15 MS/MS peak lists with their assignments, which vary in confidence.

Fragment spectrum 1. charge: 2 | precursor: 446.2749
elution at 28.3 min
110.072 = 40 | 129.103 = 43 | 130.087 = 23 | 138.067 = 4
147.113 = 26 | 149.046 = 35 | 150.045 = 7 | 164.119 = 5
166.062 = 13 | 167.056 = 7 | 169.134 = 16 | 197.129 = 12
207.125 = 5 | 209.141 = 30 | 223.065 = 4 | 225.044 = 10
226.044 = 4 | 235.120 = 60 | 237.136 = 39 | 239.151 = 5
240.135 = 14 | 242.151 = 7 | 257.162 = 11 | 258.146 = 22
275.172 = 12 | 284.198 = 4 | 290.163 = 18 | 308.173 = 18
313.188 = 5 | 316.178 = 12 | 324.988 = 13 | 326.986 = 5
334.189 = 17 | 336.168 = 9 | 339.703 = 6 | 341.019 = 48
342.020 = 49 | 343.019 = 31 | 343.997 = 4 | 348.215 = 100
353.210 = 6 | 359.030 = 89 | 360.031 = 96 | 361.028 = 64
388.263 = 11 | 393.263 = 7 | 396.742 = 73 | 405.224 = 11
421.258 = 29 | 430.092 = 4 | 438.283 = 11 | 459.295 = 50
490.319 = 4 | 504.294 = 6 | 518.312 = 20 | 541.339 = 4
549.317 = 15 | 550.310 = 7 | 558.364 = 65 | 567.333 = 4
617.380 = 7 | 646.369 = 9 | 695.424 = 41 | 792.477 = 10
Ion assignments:
imm. H 110.07
y1-H2O 129.10
y1-NH3 130.09
y1 147.11
a2 169.13
b2 197.13
y2-H2O 257.16
y2-NH3 258.15
y2 275.17
internal-VAL 284.20
internal-HVA 308.17
internal-ALQ 313.19
b3-H2O 316.18
b3 334.19
y6-NH3 2+ 339.70
y6 2+ 348.22
y7 2+ 396.74
internal-PHVA 405.22
internal-HVAL 421.26
y4 459.30
b5 504.29
internal-PHVAL 518.31
y5-NH3 541.34
y5 558.36
b6 617.38
internal-PHVALQ 646.37
y6 695.42
y7 792.48
Potential peptides: {"VPHVALQK": "99%"}
Measured neutral mass: 890.535 Da; Order taken from the database: none

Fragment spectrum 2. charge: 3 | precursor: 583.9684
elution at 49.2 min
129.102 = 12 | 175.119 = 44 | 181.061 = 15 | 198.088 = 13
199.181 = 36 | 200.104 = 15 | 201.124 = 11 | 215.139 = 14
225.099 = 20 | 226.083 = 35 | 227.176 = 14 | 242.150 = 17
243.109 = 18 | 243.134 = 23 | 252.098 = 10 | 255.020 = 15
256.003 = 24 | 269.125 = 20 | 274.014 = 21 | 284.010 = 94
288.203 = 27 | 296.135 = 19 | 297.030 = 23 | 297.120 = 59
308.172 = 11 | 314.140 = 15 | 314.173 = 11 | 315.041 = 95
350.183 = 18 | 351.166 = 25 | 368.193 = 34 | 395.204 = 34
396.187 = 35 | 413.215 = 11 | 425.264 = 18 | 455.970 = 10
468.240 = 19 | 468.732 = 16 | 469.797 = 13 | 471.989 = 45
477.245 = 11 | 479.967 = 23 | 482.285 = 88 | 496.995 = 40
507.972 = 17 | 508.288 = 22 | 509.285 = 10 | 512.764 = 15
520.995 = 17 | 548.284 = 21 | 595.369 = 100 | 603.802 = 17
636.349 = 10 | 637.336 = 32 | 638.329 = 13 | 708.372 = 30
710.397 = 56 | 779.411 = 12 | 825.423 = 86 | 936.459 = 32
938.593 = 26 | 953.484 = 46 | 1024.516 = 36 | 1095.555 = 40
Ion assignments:
y1 175.12
internal-AQ 200.10
internal-LQ[+0.9840]-CO 215.14
b2-H2O 225.10
b2-NH3 226.08
b2 243.11
internal-LQ[+0.9840] 243.13
y2 288.20
b3-H2O 296.14
b3-NH3 297.12
internal-LGH 308.17
internal-LQ[+0.9840]A 314.17
b4-H2O 395.20
b4-NH3 396.19
b4 413.22
y3 425.26
y8-H2O 2+ 468.24
y8-NH3 2+ 468.73
y8 2+ 477.25
y4 482.29
b5-H2O 508.29
y9 2+ 512.76
y10 2+ 548.28
y5 595.37
y11-H2O 2+ 603.80
b6-H2O 637.34
b7-H2O 708.37
y6 710.40
b8-H2O 779.41
y7 825.42
y8-NH3 936.46
y8 953.48
y9 1024.52
y10 1095.56
Potential peptides: {"QNAVLQ[+0.9840]AAQDDLGHLR": "90%", "QNAVLQAAQDDLGHLR at M+1": "5%"}
Measured neutral mass: 1748.883 Da; Order taken from the database: Q1-N2, A3-V4, L5-Q6

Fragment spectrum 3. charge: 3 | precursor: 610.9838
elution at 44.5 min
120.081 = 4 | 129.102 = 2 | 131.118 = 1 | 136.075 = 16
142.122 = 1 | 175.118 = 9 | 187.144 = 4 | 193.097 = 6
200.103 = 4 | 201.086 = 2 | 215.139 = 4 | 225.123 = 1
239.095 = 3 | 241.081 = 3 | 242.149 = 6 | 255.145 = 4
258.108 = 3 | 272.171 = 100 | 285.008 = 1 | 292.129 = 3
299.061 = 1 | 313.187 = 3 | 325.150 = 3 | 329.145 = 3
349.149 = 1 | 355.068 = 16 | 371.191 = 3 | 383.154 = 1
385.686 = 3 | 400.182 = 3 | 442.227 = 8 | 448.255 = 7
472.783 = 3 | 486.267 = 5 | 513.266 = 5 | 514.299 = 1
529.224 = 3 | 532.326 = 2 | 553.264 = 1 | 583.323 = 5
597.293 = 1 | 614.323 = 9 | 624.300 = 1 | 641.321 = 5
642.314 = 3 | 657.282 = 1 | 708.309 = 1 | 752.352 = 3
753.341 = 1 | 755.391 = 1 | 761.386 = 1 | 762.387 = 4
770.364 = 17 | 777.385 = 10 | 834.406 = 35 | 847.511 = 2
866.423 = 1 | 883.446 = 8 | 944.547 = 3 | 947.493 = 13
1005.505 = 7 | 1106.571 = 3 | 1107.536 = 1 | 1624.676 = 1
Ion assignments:
imm. Y 136.08
y1 175.12
internal-QA 200.10
internal-AE 201.09
b2-NH3 225.12
b2 242.15
y2-NH3 255.15
internal-QE 258.11
y2 272.17
internal-YQ 292.13
b3 313.19
internal-QAE 329.15
internal-GYQ 349.15
internal-QEL 371.19
internal-QAEA 400.18
b4 442.23
y4 486.27
b5 513.27
y5-NH3 597.29
y5 614.32
b6-NH3 624.30
b6 641.32
b7-H2O 752.35
b7-NH3 753.34
b7 770.36
y6 777.39
y7 834.41
b8-NH3 866.42
b8 883.45
y8 947.49
Potential peptides: {"LQAEAQELLGYQVDPR at M+1": "90%"}
Measured neutral mass: 1829.930 Da (M+1 peak); Order taken from the database: L1-Q2, V13-D14

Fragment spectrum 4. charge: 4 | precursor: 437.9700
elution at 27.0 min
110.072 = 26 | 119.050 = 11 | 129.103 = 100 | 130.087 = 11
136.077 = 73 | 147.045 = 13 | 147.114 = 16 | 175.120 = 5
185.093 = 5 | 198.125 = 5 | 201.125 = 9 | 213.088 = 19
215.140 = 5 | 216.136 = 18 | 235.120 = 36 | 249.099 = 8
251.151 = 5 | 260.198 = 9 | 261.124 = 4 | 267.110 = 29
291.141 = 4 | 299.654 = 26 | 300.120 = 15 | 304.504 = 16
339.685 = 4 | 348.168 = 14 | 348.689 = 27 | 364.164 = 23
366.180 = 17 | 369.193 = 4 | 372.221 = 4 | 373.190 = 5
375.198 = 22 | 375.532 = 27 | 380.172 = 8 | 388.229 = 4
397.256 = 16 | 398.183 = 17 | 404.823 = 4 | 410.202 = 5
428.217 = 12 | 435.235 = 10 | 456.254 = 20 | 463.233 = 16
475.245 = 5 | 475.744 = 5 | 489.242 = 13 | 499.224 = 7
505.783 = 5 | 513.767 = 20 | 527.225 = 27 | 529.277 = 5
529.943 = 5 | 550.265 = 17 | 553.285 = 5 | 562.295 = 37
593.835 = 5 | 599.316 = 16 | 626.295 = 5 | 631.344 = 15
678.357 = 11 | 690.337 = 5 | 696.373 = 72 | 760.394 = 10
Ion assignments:
imm. H 110.07
y1-H2O 129.10
y1-NH3 130.09
imm. Y 136.08
y1 147.11
internal-PS 185.09
internal-SK-H2O 198.13
internal-PD 213.09
internal-SK 216.14
internal-PH 235.12
internal-HE-H2O 249.10
internal-HL 251.15
y2 260.20
b2 261.12
internal-HE 267.11
internal-PDS 300.12
y8 3+ 304.50
y6-H2O 2+ 339.69
internal-HEV-H2O 348.17
y6 2+ 348.69
internal-PHE 364.16
internal-HEV 366.18
y10 3+ 375.20
y10 3+ isotope 375.53
b3-H2O 380.17
y3 397.26
b3 398.18
internal-PDSK 428.22
y8 2+ 456.25
internal-PHEV 463.23
y9 2+ 513.77
b4 527.23
y14 3+ 529.28
internal-PSDHL 550.27
y10-H2O 2+ 553.29
y10 2+ 562.30
y5 599.32
b5 626.30
y6-H2O 678.36
y6 696.37
Potential peptides: {"YPHEVPDSKPSDHLK": "90%"}
Measured neutral mass: 1747.851 Da; Order taken from the database: S8-K9, S11-D12

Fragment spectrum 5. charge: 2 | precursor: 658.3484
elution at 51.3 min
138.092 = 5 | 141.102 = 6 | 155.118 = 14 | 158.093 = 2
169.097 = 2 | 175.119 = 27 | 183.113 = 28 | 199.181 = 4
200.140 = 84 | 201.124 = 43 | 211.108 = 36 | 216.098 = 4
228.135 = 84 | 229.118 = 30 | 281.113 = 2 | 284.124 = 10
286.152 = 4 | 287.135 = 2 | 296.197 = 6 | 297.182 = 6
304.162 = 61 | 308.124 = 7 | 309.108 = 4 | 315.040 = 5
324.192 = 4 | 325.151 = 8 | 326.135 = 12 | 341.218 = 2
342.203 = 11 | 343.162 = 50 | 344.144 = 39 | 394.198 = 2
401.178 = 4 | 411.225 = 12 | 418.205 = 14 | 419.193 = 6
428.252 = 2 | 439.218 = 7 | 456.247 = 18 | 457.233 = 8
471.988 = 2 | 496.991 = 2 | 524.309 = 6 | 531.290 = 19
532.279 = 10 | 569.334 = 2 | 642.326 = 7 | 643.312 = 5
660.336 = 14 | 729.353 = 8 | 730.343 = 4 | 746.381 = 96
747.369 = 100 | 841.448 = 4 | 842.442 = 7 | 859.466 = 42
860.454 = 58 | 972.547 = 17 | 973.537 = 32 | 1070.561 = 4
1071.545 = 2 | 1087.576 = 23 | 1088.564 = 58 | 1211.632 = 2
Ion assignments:
y1-NH3 158.09
y1 175.12
internal-LS-H2O 183.11
a2 200.14
internal-LS 201.12
b2-NH3 211.11
internal-SQ 216.10
b2 228.14
internal-LD 229.12
y2-H2O 286.15
y2-NH3 287.14
y2 304.16
b3-H2O 325.15
b3-NH3 326.14
internal-LDL 342.20
b3 343.16
y3-H2O 401.18
y3 419.19
a4 428.25
b4-NH3 439.22
b4 456.25
y4 532.28
b5 569.33
y5-H2O 642.33
y5-NH3 643.31
y5 660.34
y6-H2O 729.35
y6-NH3 730.34
y6 747.37
y7-H2O 842.44
y7 860.45
y8 973.54
y9-H2O 1070.56
y9-NH3 1071.55
y9 1088.56
Potential peptides: {"NLDLLSQLN[+0.9840]ER": "55%", "NLDLLSQ[+0.9840]LNER": "45%"}
Measured neutral mass: 1314.682 Da

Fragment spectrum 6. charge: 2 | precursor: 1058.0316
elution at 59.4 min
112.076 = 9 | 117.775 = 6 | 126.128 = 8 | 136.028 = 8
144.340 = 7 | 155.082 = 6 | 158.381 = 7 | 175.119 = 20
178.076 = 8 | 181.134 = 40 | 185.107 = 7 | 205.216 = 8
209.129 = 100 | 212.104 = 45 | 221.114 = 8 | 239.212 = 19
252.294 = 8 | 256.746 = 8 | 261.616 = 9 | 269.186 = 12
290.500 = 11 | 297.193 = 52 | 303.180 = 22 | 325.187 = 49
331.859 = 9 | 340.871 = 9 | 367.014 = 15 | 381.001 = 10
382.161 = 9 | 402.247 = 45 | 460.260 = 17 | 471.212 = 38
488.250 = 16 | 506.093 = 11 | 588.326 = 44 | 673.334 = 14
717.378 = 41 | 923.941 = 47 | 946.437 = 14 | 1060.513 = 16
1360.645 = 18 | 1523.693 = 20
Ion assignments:
y1 175.12
internal-PGG 212.10
b2 269.19
y2 303.18
internal-IPGG 325.19
y3 402.25
internal-PGGIY 488.25
y4 588.33
y5 717.38
y16 2+ 923.94
y7 946.44
Potential peptides: {"[+42.0106]-IIPGGIYNADLNDEWVQR": "90%"}
Measured neutral mass: 2114.049 Da; Order taken from the database: I1-I2, P3-L11, N12-D13

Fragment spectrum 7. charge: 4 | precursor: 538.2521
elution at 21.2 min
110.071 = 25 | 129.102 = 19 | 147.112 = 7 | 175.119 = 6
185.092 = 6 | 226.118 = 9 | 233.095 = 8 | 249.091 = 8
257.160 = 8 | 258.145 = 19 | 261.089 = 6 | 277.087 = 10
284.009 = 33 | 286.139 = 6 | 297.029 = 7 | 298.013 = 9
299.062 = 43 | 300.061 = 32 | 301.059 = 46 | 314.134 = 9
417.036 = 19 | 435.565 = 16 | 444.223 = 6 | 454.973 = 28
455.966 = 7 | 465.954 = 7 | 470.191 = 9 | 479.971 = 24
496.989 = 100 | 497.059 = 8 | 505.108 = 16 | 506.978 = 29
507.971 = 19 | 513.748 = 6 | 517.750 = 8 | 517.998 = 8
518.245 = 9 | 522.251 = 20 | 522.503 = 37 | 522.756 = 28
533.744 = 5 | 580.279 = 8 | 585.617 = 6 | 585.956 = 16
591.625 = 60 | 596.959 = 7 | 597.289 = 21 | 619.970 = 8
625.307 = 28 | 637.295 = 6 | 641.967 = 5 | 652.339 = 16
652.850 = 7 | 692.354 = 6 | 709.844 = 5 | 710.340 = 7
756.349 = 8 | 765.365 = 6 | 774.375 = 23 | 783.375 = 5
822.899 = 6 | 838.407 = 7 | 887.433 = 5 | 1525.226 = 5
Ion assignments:
imm. H 110.07
y1-H2O 129.10
y1 147.11
a2 249.09
y2-H2O 257.16
y2-NH3 258.15
b2 277.09
b3-CH4SO 314.13
internal-PQED 470.19
precursor-CH4SO 4+ 522.25
precursor-CH4SO 4+ isotope 522.50
precursor-CH4SO 4+ 2nd isotope 522.76
precursor-H2O 4+ 533.74
y14 3+ 591.63
y15 3+ 625.31
y10 2+ 652.34
y11 2+ 709.84
y11 2+ isotope 710.34
y12-H2O 2+ 765.37
y12 2+ 774.38
y13 2+ 838.41
Potential peptides: {"M[+15.9949]ETPQEDHLRGQHYHQK": "90%"}
Measured neutral mass: 2148.979 Da; Order taken from the database: M1-E2, H8-Q16

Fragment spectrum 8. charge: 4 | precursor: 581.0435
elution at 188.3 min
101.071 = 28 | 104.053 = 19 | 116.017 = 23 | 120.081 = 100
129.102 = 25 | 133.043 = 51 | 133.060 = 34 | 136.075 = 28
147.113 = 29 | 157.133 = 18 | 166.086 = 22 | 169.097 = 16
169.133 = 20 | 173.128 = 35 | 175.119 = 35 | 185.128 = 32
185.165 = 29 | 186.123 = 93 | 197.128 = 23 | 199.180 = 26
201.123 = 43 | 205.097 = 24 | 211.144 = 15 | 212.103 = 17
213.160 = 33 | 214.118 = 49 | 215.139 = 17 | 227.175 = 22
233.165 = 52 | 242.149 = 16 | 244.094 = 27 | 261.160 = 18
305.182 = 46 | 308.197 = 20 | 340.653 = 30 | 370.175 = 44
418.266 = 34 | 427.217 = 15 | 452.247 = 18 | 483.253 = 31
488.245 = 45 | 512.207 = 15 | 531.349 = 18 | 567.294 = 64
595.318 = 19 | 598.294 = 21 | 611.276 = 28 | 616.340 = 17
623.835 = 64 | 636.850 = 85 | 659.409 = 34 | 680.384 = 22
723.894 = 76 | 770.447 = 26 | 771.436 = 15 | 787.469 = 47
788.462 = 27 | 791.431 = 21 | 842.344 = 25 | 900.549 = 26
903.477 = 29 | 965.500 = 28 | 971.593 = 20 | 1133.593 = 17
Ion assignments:
imm. C(cam) 133.04
y1 175.12
a2 186.12
b2 214.12
y8 2+ 452.25
y4 488.25
y10 2+ 567.29
y5 616.34
y11 2+ 623.84
y12 2+ 680.38
y13 2+ 723.89
y14-H2O 2+ 771.44
Potential peptides: {"NVLDC[+57.0215]C[+57.0215]ISLLTESSLKPTDR": "90%"}
Measured neutral mass: 2320.145 Da; Order taken from the database: N1-V2, L3-I7, T11-E12, S13-L15, P17-D19

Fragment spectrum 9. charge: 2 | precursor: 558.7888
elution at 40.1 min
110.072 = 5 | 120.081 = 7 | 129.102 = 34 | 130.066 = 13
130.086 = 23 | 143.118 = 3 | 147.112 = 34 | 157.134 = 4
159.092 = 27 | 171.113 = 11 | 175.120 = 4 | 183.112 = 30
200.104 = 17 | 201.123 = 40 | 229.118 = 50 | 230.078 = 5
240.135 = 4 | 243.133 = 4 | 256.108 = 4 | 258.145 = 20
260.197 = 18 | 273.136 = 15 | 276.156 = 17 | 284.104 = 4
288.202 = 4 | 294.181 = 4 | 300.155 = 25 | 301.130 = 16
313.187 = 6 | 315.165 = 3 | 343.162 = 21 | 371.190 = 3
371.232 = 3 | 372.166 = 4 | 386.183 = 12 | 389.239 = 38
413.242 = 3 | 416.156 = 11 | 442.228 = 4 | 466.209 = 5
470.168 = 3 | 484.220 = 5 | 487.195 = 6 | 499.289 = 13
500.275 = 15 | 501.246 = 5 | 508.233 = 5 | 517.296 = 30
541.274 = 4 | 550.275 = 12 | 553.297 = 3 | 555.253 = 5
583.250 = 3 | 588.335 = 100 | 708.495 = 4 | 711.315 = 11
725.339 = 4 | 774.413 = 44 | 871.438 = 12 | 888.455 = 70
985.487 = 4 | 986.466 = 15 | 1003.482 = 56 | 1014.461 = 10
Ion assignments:
y1-H2O 129.10
y1-NH3 130.09
y1 147.11
imm. W 159.09
internal-AQ 200.10
a2 201.12
b2 229.12
internal-DN 230.08
internal-LE 243.13
y2-H2O 258.15
internal-NW-CO 273.14
y2 276.16
internal-NW 301.13
internal-AQL 313.19
a3 315.17
b3 343.16
internal-QLE 371.19
y3-H2O 371.23
internal-NWA 372.17
internal-WAQ 386.18
y3 389.24
internal-DNW 416.16
internal-AQLE 442.23
internal-DNWA 487.20
y4-H2O 499.29
y4-NH3 500.28
y4 517.30
precursor-NH3 2+ 550.28
b5-NH3 583.25
y5 588.34
b6-NH3 711.32
y6 774.41
y7 888.46
y8 1003.48
Potential peptides: {"LDNWAQLEK": "99%"}
Measured neutral mass: 1115.563 Da; Order taken from the database: none

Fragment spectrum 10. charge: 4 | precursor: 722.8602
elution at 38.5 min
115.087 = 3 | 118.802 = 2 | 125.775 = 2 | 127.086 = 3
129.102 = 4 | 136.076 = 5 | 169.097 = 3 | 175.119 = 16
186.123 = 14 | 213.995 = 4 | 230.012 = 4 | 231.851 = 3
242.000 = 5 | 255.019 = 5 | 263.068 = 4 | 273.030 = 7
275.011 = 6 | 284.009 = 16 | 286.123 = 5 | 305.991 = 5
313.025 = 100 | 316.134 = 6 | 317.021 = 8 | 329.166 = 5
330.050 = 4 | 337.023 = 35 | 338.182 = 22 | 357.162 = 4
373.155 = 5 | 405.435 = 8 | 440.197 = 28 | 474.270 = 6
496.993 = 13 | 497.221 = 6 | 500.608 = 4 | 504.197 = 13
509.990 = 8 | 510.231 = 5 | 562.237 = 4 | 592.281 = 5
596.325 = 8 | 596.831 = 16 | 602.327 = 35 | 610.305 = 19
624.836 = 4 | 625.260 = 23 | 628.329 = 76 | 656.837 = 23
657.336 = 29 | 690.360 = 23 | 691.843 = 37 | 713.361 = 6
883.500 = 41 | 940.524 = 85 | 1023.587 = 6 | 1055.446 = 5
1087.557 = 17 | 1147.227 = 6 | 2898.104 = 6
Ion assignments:
y1 175.12
internal-MGP 286.12
internal-PAM[+15.9949] 316.13
internal-MGPA 357.16
internal-GPAM[+15.9949] 373.16
y4 474.27
y13-CH4SO 2+ 596.33
y6 602.33
y14-CH4SO 2+ 624.84
y13 2+ 628.33
y14 2+ 656.84
y14 2+ isotope 657.34
y15-H2O 2+ 713.36
y9 883.50
y10 940.52
y11 1087.56
Potential peptides: {"MGLERMGANSLERMGPAM[+15.9949]GPALGAGIER": "90%"}
Measured neutral mass: 2887.412 Da; Order taken from the database: M1-M14, P16-A17, P20-L22, G23-A24, G25-E27

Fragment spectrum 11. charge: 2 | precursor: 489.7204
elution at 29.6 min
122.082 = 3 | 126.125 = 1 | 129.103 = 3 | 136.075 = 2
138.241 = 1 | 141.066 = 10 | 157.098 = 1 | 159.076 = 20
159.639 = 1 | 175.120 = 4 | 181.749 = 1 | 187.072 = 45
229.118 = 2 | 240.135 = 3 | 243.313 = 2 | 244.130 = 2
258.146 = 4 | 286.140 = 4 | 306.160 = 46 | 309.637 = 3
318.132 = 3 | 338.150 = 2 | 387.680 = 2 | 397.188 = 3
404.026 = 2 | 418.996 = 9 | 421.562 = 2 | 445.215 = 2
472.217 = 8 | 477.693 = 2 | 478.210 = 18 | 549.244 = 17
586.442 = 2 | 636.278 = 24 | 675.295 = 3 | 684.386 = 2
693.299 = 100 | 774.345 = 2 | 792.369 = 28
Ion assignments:
internal-VG-CO 129.10
internal-VG 157.10
a2 159.08
y1 175.12
b2 187.07
internal-EV 229.12
internal-VGS 244.13
a3 258.15
b3 286.14
y2 306.16
y6-H2O 2+ 309.64
y7-H2O 2+ 338.15
y8-H2O 2+ 387.68
y4 478.21
y5 549.24
y6 636.28
y7-H2O 675.30
y7 693.30
y8 792.37
Potential peptides: {"GEVGSAGDMR": "99%"}
Measured neutral mass: 977.426 Da; Order taken from the database: G1-E2, G7-D8

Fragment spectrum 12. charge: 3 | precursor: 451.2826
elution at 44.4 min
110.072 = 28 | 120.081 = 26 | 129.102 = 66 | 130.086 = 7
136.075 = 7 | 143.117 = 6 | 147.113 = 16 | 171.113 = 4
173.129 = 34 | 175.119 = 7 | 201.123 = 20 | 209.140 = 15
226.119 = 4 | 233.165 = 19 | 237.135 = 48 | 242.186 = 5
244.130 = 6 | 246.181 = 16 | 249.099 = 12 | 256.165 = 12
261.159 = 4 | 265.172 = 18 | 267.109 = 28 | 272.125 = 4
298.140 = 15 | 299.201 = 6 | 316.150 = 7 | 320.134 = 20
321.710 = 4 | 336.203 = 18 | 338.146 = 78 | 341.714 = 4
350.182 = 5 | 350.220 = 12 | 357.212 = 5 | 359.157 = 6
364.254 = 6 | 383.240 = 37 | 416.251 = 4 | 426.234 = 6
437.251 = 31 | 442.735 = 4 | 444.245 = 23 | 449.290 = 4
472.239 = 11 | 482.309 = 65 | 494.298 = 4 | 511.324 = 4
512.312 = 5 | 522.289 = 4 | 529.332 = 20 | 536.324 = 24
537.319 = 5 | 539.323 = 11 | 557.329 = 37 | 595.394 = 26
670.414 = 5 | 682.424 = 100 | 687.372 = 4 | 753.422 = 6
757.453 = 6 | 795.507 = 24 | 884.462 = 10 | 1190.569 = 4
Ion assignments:
imm. H 110.07
y1-H2O 129.10
y1-NH3 130.09
y1 147.11
b2 242.19
y2 246.18
internal-DSI-H2O 298.14
internal-DSI 316.15
internal-VHV 336.20
y6 2+ 341.71
internal-IVH 350.22
b3 357.21
y3 383.24
a4 416.25
b4-H2O 426.23
internal-SIVH 437.25
b4 444.25
internal-IVHV 449.29
y4 482.31
a5 529.33
b5-H2O 539.32
b5 557.33
y5 595.39
b6 670.41
y6 682.42
b7 757.45
y7 795.51
Potential peptides: {"LKDSILSIVHVK": "99%"}
Measured neutral mass: 1350.826 Da; Order taken from the database: L1-K2

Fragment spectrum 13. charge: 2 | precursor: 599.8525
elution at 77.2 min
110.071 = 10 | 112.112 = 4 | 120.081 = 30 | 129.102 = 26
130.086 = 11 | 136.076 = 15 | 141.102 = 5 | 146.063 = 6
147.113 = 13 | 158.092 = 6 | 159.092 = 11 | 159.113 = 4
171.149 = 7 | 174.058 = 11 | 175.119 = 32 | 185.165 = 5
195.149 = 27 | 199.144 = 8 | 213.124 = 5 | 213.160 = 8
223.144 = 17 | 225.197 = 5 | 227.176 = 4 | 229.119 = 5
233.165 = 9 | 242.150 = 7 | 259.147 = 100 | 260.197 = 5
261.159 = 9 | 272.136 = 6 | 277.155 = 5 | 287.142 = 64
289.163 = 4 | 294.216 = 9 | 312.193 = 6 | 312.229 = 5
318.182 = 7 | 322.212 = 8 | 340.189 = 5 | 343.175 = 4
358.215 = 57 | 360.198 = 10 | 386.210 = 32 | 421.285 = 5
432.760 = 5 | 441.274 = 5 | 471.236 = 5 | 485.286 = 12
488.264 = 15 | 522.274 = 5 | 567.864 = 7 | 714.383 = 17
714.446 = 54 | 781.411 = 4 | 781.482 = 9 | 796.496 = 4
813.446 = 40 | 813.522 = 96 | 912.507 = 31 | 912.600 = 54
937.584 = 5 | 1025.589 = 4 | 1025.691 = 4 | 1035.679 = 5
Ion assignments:
a1 146.06
y1-NH3 158.09
b1 174.06
y1 175.12
a2 259.15
y2-NH3 272.14
b2 287.14
y2 289.16
internal-LVV 312.23
y3-NH3 343.18
a3 358.22
y3 360.20
b3 386.21
y4-NH3 471.24
Potential peptides: {"[+42.0106]-MLVVLLQANR": "99%"}
Measured neutral mass: 1197.690 Da; Order taken from the database: V4-Q7

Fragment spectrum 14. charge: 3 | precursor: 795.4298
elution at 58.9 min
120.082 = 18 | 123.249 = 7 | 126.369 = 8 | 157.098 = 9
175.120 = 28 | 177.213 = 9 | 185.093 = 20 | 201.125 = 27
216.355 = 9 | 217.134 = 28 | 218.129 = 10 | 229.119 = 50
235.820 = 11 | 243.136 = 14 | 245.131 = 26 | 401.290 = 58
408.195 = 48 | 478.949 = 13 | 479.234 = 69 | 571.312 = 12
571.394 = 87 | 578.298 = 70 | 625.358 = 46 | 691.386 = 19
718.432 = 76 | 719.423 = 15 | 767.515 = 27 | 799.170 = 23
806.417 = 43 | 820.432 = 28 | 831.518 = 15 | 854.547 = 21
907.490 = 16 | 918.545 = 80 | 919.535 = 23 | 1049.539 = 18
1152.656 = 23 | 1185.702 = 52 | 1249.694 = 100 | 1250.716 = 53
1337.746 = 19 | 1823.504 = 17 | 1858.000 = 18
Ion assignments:
imm. F 120.08
internal-SP-CO 157.10
y1 175.12
internal-SP 185.09
a2 201.13
internal-PF-CO 217.13
b2 229.12
internal-LE 243.14
internal-PF 245.13
y3 401.29
internal-PFY 408.20
internal-PFYA 479.23
y5 571.39
internal-PFYAV 578.30
y11 2+ 625.36
internal-PFYAVL 691.39
y6 718.43
y7-CH4SO 767.52
b7 806.42
y7 831.52
y8-CH4SO 854.55
y8 918.55
y10 1152.66
y11-CH4SO 1185.70
y11 1249.69
Potential peptides: {"VEPFYAVLESPSFSLM[+15.9949]GILLR": "99%"}
Measured neutral mass: 2383.268 Da; Order taken from the database: V1-E2, P3-V7, L8-S10, S12-F13, G17-I18

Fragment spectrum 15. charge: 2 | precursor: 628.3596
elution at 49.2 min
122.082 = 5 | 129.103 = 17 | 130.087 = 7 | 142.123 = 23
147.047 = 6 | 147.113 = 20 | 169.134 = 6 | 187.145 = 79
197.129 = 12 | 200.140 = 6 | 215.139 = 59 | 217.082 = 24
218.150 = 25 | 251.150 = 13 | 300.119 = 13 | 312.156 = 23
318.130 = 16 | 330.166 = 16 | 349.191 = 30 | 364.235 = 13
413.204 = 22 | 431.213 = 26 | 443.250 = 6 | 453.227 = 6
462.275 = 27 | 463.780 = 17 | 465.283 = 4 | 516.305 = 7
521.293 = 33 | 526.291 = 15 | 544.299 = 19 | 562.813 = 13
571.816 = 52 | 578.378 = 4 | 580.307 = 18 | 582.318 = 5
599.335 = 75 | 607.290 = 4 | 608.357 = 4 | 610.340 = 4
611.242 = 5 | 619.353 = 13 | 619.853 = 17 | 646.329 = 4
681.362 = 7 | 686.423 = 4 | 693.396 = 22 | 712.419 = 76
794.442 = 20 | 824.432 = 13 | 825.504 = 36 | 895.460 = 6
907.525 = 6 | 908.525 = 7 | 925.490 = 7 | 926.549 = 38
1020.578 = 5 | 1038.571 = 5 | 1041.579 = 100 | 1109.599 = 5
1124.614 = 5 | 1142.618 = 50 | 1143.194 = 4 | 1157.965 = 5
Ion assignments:
y1-H2O 129.10
y1-NH3 130.09
y1 147.11
a2 187.15
b2-H2O 197.13
y2-H2O 200.14
b2 215.14
internal-TD 217.08
y2 218.15
internal-IH 251.15
internal-TDT-H2O 300.12
b3-H2O 312.16
internal-TDT 318.13
b3 330.17
y3 349.19
internal-LIH 364.24
b4-H2O 413.20
b4 431.21
internal-DTLI 443.25
internal-HLMA 453.23
y4 462.28
y8 2+ 463.78
internal-TLIH 465.28
a5 516.31
y9 2+ 521.29
b5-H2O 526.29
b5 544.30
y10-H2O 2+ 562.81
y10 2+ 571.82
y5 599.34
precursor-H2O 2+ 619.35
precursor-H2O 2+ isotope 619.85
y6 712.42
b7 794.44
y7 825.50
b8 907.53
y8 926.55
b9 1038.57
y9 1041.58
b10 1109.60
y10-H2O 1124.61
y10 1142.62
Potential peptides: {"ITDTLIHLMAK": "99%"}
Measured neutral mass: 1254.705 Da; Order taken from the database: none

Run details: Sample organism: Homo sapiens. Proteolysis was carried out with trypsin. How were the ions fragmented? By HCD.